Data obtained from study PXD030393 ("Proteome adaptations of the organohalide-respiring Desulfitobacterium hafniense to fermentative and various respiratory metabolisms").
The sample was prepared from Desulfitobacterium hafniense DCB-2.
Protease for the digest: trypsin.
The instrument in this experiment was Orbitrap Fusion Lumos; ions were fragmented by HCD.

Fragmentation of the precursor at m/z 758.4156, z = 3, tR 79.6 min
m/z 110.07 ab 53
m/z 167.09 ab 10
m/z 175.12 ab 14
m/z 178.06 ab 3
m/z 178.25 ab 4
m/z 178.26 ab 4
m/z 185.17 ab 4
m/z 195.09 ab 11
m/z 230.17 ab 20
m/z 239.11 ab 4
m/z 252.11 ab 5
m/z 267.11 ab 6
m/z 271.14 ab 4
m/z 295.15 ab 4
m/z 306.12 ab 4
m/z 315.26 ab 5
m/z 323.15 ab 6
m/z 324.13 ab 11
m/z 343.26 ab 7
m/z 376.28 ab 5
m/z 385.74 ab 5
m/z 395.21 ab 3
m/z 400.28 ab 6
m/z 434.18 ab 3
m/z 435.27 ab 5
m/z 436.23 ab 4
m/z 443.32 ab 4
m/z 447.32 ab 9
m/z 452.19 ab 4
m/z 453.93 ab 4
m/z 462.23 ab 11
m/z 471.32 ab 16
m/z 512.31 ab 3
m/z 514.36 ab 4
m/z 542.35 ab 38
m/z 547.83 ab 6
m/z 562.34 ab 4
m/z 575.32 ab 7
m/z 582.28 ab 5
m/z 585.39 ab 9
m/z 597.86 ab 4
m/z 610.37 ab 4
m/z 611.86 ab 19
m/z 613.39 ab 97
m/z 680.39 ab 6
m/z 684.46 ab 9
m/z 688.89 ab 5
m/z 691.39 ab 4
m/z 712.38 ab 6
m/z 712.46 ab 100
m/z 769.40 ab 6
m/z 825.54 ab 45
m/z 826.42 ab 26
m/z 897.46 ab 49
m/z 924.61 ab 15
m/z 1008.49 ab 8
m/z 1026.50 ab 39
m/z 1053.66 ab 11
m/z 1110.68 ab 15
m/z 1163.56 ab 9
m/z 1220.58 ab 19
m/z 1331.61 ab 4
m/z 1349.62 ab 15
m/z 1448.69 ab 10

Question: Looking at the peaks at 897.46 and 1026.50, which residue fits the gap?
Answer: Taking the difference yields 129.04, in agreement with glutamate (E), residue mass 129.04.

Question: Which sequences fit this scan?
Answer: (+229.16)-LGAAAVIVEGHEAGGHLGTER (very strong)

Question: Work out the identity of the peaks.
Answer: 175.12 -> y(1) +R | 462.23 -> y(4) +GTE | 575.32 -> y(5) +L | 712.38 -> y(6) +H | 769.40 -> y(7) +G | 826.42 -> y(8) +G | 897.46 -> y(9) +A | 1026.50 -> y(10) +E | 1163.56 -> y(11) +H | 582.28 -> y(11)(2+) | 1220.58 -> y(12) +G | 1349.62 -> y(13) +E | 1448.69 -> y(14) +V | 343.26 -> b(1) +(+229.16)-L | 400.28 -> b(2) +G | 471.32 -> b(3) +A | 542.35 -> b(4) +A | 613.39 -> b(5) +A | 712.46 -> b(6) +V | 825.54 -> b(7) +I | 924.61 -> b(8) +V | 1053.66 -> b(9) +E | 1110.68 -> b(10) +G | 688.89 -> b(12)(2+) +HE | 1008.49 -> y(10)-H2O | 1331.61 -> y(13)-H2O | 315.26 -> a(1) | 443.32 -> a(3) | 514.36 -> a(4) | 585.39 -> a(5) | 684.46 -> a(6) | 167.09 -> int. GH-CO | 195.09 -> int. GH | 239.11 -> int. HE-CO | 252.11 -> int. GGH | 267.11 -> int. HE | 271.14 -> int. GAAA | 306.12 -> int. EGH-H2O | 323.15 -> int. AGGH | 324.13 -> int. EGH | 110.07 -> imm H | 230.17 -> intact tag

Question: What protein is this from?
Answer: Probable nitronate monooxygenase (Dhaf_3815, B8FRS1), residues 132 to 152.

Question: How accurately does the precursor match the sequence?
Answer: Error +5.4 ppm vs. calculated m/z 758.4115.